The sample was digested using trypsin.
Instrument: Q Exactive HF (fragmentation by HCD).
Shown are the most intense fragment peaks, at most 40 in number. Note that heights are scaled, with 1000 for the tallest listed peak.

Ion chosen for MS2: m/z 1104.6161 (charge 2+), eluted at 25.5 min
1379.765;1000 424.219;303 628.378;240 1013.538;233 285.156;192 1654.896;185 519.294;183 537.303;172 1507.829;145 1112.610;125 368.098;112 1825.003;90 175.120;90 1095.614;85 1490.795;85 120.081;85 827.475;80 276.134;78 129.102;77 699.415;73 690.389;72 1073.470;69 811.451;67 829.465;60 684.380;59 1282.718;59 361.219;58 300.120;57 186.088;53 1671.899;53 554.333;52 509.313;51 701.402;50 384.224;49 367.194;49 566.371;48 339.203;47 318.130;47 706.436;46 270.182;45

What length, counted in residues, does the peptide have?
Residues: 22.

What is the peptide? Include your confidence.
QGVVGLFQPGLVGEQAPGLSVR
Confidence: 0.99

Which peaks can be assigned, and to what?
175.120,y1+
361.219,y3+
628.378,y6+
699.415,y7+
827.475,y8+
1013.538,y10+
1112.610,y11+
1282.718,y13+
1379.765,y14+
690.389,y14++
1507.829,y15+
1654.896,y16+
1825.003,y18+
186.088,b2+
285.156,b3+
384.224,b4+
554.333,b6+
701.402,b7+
829.465,b8+
1490.795,y15-NH3+
367.194,b4-NH3+
424.219,b5-NH3+
537.303,b6-NH3+
684.380,b7-NH3+
811.451,b8-H2O+
1095.614,precursor-H2O++
270.182,int. VGL
276.134,int. FQ
339.203,int. APGL
120.081,immonium F

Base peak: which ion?
m/z 1379.765 is assigned as y14+, that is, the last 14 residues (PGLVGEQAPGLSVR), charge 1+.